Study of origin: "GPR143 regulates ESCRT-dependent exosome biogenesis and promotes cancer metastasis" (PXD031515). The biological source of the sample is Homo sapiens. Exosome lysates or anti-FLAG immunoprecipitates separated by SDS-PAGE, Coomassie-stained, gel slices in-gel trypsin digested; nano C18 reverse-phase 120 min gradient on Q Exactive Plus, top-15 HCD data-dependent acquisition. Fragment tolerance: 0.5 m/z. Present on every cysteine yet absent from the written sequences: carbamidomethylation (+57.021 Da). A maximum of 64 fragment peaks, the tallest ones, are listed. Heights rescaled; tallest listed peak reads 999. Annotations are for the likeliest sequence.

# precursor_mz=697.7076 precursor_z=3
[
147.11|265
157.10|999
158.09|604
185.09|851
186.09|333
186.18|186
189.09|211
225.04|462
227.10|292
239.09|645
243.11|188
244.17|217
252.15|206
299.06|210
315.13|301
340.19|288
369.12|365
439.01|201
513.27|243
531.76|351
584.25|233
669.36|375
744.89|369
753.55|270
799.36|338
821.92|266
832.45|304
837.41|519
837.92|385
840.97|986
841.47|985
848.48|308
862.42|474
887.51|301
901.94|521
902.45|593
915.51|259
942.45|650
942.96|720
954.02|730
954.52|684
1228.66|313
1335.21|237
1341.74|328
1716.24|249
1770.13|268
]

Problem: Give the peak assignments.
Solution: {"y(1) +K": 147.11, "y(7)": 887.51, "y(10) +NQV": 1228.66, "y(11) +I": 1341.74, "y(14) 2+ +PEI": 840.97, "y(16) 2+ +PE": 954.02, "b(2) +SP": 185.09, "a(2)": 157.10}

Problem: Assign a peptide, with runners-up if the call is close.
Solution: SPPEPEIINQVQQNELKK, probability 0.90; else [Acetyl]-DPLAADESAPQRVLLPTQK, probability 0.05
More than one peptide fits the precursor and some of the fragments.

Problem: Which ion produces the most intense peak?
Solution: Assignment for m/z 157.10: a(2), i.e. the first 2 residues (SP), charge 1+, minus CO.

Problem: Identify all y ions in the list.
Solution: y1, y7, y10, y11, y14 and y16.

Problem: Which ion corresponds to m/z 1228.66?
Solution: That's y(10) at m/z 1228.66, in other words the last 10 residues (NQVQQNELKK), charge 1+.

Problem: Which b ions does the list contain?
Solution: b2.